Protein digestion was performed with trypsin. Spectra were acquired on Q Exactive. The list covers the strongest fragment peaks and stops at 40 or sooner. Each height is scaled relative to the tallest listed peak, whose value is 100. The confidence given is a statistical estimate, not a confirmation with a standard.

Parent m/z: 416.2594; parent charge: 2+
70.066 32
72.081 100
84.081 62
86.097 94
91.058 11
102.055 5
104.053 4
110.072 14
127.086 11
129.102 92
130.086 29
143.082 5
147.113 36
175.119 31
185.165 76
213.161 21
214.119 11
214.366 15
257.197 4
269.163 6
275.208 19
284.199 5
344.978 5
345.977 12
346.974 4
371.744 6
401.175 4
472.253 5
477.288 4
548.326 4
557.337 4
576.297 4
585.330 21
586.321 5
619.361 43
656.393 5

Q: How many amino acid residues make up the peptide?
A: Length: 8 residues.

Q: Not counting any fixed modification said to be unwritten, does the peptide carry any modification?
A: Modifications to report: none.

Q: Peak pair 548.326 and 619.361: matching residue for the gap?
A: Subtraction gives 71.035, which matches the residue mass of alanine (A) (71.037).

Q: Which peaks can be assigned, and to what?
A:
* 147.113 = y1
* 275.208 = y2
* 477.288 = y4
* 548.326 = y5
* 619.361 = y6
* 213.161 = b2
* 284.199 = b3
* 129.102 = y1-18
* 130.086 = y1-17
* 257.197 = y2-18
* 185.165 = a2
* 143.082 = internal-AA
* 214.119 = internal-AAA
* 72.081 = imm(V)
* 84.081 = imm(K-17)
* 86.097 = imm(L/I)
* 104.053 = imm(M)

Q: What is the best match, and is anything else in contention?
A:
* VIAAAMKK, 0.99

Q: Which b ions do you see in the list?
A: b2 and b3.

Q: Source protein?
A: Uncharacterized protein (DPMN_185310, A0A9D4DK61), residues 277 to 284.